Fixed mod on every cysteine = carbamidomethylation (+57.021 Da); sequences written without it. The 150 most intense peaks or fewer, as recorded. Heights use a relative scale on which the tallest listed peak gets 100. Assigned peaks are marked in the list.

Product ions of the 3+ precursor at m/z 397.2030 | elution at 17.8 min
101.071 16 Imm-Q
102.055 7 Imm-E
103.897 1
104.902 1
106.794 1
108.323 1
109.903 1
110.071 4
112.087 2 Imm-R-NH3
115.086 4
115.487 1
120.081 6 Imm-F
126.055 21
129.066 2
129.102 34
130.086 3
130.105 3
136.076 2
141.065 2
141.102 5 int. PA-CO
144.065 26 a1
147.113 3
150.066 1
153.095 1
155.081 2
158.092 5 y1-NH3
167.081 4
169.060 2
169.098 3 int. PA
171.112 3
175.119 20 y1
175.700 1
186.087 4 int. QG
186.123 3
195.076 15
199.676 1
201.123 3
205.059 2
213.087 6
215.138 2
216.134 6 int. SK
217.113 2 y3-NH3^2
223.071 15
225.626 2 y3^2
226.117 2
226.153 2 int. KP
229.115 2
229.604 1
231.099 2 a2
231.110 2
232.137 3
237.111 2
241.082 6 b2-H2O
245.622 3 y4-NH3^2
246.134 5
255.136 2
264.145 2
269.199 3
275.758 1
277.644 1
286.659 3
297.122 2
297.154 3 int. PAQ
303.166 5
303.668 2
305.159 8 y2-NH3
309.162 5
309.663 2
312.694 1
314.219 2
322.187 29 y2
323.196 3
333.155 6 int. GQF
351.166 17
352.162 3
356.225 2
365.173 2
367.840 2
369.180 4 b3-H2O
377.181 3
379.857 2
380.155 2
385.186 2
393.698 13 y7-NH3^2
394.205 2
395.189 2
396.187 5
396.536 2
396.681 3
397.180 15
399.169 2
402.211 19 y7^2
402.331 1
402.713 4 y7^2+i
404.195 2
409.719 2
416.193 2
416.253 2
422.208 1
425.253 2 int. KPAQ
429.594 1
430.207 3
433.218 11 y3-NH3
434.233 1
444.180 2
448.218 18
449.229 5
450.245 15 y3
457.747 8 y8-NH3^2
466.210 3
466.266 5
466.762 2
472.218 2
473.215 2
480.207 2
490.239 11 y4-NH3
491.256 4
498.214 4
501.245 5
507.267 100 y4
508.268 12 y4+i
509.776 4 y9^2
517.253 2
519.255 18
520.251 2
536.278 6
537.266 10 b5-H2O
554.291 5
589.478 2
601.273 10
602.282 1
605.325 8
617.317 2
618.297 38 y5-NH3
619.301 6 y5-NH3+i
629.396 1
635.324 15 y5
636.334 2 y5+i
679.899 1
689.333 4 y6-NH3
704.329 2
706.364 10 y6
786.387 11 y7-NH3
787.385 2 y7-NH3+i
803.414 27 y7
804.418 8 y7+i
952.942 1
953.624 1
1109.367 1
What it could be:
1. (ac)-ESKPAQGQFR 99%
Mods: acetylation on the N-terminus
Elemental formula: C51H80N16O17
Theoretical neutral mass: 1188.5887 Da
Precursor mass error: -1.3 ppm
Share of listed intensity explained: 56%
Species: Homo sapiens
Observed mass: 1188.587 Da
Residues whose order the peaks leave open: S2-K3

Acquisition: Species: Homo sapiens. Peptides were generated by digestion with trypsin. Tandem mass spectra were obtained by HCD.